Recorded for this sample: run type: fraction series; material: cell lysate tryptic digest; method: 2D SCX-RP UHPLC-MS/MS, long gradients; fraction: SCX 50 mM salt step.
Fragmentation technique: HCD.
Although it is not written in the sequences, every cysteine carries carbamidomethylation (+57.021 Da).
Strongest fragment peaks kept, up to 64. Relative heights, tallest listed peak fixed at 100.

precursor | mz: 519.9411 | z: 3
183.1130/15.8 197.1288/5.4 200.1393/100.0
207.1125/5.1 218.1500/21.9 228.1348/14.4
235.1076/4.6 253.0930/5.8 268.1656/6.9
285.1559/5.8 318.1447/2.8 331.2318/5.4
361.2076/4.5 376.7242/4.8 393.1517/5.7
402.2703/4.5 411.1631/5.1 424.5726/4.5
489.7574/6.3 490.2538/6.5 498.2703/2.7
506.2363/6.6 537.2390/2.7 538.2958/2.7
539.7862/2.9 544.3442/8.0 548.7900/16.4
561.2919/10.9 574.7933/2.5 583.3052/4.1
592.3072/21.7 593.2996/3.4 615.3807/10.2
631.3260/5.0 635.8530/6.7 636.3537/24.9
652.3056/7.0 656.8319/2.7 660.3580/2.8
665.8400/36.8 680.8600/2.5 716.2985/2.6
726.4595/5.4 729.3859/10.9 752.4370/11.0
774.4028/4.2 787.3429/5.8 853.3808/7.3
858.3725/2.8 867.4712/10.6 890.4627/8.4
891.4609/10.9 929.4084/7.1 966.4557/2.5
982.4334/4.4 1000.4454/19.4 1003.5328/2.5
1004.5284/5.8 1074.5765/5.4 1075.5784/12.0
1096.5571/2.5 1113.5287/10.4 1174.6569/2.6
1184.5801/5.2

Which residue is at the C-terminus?
Lysine (K).

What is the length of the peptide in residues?
15 amino acid residues.

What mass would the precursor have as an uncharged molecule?
1556.801 Da = 3 × (m/z − 1.00728).

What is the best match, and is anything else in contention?
  NIFSTQDHAAAAIAK (very strong)

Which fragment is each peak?
200.1393 → a(2)
207.1125 → internal FS-CO
218.1500 → y(2)
228.1348 → b(2)
235.1076 → internal FS
253.0930 → internal DH
285.1559 → internal AAAA
331.2318 → y(3)
376.7242 → y(8)²⁺
402.2703 → y(4)
489.7574 → y(10)-NH3²⁺
498.2703 → y(10)²⁺
539.7862 → y(11)-H2O²⁺
544.3442 → y(6)
548.7900 → y(11)²⁺
583.3052 → y(12)-H2O²⁺
592.3072 → y(12)²⁺
615.3807 → y(7)
656.8319 → y(13)-H2O²⁺
665.8400 → y(13)²⁺
752.4370 → y(8)
867.4712 → y(9)
1096.5571 → y(11)

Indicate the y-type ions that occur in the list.
y2, y3, y4, y6, y7, y8, y9, y10, y11, y12 and y13.

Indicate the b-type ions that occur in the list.
b2.

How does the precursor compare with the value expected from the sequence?
The computed m/z is 519.9388; the error is therefore +4.3 ppm.

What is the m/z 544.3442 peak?
The ion observed at m/z 544.3442 is y(6). It represents the last 6 residues (AAAIAK), charge 1+.